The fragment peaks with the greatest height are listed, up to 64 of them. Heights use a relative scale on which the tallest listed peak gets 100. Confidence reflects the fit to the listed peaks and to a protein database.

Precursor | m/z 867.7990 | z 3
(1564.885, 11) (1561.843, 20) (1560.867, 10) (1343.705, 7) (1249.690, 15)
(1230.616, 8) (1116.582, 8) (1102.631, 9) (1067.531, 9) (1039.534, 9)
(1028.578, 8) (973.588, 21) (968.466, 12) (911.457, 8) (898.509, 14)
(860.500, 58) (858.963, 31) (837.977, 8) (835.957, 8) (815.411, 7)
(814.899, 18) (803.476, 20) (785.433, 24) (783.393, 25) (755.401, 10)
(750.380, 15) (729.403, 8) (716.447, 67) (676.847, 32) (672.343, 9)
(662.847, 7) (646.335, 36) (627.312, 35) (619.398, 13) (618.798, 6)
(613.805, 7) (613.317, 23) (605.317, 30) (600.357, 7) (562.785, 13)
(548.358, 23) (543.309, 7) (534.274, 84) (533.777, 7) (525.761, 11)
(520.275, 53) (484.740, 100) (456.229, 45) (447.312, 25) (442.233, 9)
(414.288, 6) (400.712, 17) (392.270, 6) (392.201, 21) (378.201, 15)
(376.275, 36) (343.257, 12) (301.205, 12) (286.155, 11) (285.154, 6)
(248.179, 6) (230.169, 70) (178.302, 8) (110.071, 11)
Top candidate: [TMT6plex]-SSNAGHQGVWVFEIGSPATAK[TMT6plex]
Confidence: almost certain
Theoretical neutral mass: 2600.3753 Da
Bond coverage: 16 of 20
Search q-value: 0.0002
Protein's organism: Mus musculus
Measured neutral mass: 2600.375 Da
Order taken from the database: S1-G5
Assignments: 484.74 b8(2+) | 534.27 b9(2+) | 230.17 whole tag | 716.45 y5 | 860.50 y7 | 456.23 b7(2+) | 646.34 b5 | 376.28 y1 | 627.31 b10(2+) | 676.85 b11(2+) | 783.39 b6 | 447.31 y2 | 548.36 y3 | 392.20 b6(2+) | 973.59 y8 | 803.48 y6 | 814.90 b13(2+) | 750.38 b12(2+) | 1249.69 y10 | 619.40 y4 | 968.47 b8 | 110.07 imm(H) | 525.76 b9-17(2+) | 286.16 internal VW | 755.40 a6 | 1067.53 b9 | 1102.63 y9 | 911.46 b7 | 543.31 y9-17(2+) | 285.15 internal QGV | 618.80 b10-17(2+)

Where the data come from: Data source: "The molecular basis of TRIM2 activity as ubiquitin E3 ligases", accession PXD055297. Species listed for the study: Homo sapiens and Mus musculus. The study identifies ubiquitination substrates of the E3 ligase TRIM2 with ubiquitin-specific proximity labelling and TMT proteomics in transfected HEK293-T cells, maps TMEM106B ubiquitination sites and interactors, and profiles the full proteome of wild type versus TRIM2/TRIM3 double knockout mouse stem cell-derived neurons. The protein sample was treated with trypsin for digestion. Fragmentation used: HCD.